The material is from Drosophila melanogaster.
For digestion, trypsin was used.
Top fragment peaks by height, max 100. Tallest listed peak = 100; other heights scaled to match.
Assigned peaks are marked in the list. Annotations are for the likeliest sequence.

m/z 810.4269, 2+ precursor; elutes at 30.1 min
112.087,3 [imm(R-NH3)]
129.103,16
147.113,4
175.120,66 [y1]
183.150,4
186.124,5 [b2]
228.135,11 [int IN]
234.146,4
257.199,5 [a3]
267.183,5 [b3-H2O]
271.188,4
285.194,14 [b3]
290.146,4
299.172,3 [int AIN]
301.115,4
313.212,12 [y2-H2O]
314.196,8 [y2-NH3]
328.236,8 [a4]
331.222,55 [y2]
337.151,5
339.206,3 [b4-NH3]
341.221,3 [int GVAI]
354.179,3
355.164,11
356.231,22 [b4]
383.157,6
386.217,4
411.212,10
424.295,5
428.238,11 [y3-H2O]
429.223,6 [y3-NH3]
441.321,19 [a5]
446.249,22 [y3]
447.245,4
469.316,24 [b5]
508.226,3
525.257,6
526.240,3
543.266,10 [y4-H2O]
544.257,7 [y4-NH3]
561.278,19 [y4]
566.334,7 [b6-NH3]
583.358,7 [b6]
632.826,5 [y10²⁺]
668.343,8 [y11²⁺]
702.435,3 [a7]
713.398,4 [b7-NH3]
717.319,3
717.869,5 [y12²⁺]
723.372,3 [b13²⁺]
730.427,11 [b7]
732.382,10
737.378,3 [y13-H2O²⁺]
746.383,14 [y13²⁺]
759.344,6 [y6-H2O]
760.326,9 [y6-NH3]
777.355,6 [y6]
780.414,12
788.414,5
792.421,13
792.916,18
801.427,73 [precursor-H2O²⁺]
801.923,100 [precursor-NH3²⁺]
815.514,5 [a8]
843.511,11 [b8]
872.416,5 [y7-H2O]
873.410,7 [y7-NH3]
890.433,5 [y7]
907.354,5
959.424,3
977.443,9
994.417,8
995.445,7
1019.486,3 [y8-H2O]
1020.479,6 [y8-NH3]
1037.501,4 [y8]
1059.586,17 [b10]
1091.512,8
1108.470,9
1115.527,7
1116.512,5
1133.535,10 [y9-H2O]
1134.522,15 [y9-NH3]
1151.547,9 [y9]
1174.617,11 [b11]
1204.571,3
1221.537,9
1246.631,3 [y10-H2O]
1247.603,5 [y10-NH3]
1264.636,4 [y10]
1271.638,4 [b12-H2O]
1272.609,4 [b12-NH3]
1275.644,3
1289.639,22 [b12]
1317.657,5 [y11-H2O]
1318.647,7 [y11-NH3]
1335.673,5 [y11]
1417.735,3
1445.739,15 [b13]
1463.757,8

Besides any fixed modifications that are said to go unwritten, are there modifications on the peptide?
No, none.

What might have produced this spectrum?
KGVAINFITDDDRR
Certainty: 0.99

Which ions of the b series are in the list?
b2, b3, b4, b5, b6, b7, b8, b10, b11, b12 and b13.